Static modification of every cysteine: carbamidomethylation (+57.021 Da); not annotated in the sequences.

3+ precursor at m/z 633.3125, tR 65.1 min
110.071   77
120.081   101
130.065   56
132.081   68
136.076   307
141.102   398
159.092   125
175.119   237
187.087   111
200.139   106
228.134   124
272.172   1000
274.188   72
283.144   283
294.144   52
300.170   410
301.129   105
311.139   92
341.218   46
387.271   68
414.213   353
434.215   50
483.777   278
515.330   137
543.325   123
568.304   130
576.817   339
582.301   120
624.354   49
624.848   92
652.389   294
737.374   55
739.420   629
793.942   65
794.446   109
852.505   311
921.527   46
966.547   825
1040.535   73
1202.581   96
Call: YFNPAGAHPSGLIGEDPR (confidence 0.90)
PTMs: none
Chemical formula: C85H124N24O26
Precursor mass error: +2.0 ppm
Share of listed intensity explained: 29%
Organism: Phaffia rhodozyma
Precursor neutral mass: 1896.916 Da
Order taken from the database: Y1-F2, P4-H8, P9-D16
Annotated peaks: y1 (175.119), y2 (272.172), y10 (1040.535), y15^2+ (737.374), b2 (311.139), a2 (283.144), internal GLIG (341.218), internal PAGAH (434.215), immonium H (110.071), immonium F (120.081), immonium Y (136.076)

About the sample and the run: The sample originates from Phaffia rhodozyma. Sample details: strain: CBS 6938; material: cells; time: 12 h culture; extract: K-ε-GG ubiquitin remnant peptide enrichment. Proteolysis: trypsin. These are HCD spectra acquired on Q Exactive HF-X.